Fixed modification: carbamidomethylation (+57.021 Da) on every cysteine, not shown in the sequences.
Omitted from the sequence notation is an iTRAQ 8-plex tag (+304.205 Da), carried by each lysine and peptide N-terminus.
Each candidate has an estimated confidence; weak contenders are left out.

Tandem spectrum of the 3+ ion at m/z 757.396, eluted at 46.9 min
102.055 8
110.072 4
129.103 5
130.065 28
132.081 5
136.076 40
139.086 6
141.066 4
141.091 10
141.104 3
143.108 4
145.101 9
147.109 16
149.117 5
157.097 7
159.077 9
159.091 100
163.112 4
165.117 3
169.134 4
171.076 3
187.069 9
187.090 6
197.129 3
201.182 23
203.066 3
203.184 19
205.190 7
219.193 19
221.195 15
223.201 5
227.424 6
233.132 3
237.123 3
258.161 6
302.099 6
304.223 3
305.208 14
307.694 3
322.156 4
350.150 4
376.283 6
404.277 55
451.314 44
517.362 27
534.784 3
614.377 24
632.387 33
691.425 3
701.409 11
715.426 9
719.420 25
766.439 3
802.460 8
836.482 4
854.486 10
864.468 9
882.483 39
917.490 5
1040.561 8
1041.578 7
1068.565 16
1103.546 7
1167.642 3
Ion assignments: 102.055: imm. E, 129.103: internal VG-CO, 136.076: imm. Y, 157.097: internal VG, 159.077: internal GE-CO, 159.091: imm. W, 187.069: internal GE, 203.066: internal N(deam)S, 302.099: internal GED, 307.694: y2^2, 322.156: internal YW-CO, 350.150: internal YW, 376.283: a1, 404.277: b1, 451.314: y1, 517.362: b2, 614.377: y2, 632.387: b3, 691.425: a4, 701.409: b4-H2O, 715.426: y3, 719.420: b4, 802.460: y4, 854.486: a5, 864.468: b5-H2O, 882.483: b5, 917.490: y5, 1040.561: a6, 1068.565: b6, 1103.546: y7, 1167.642: b7
Proposed sequence: VLN(deam)SYWVGEDSTYK, 0.99
Formula: C90[13C]14H156N22[15N]2O32
Matched intensity: 68%
Bond coverage: 12 of 13
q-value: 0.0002
Precursor neutral mass: 2269.166 Da

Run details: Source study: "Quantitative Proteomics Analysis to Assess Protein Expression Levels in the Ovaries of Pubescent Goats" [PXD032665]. Source organism: Capra hircus. Sample details: strain: Anhui white goat; material: ovary; itraq mix: prepubertal and pubertal ovaries. Cleaved with trypsin. Spectra from Q Exactive HF.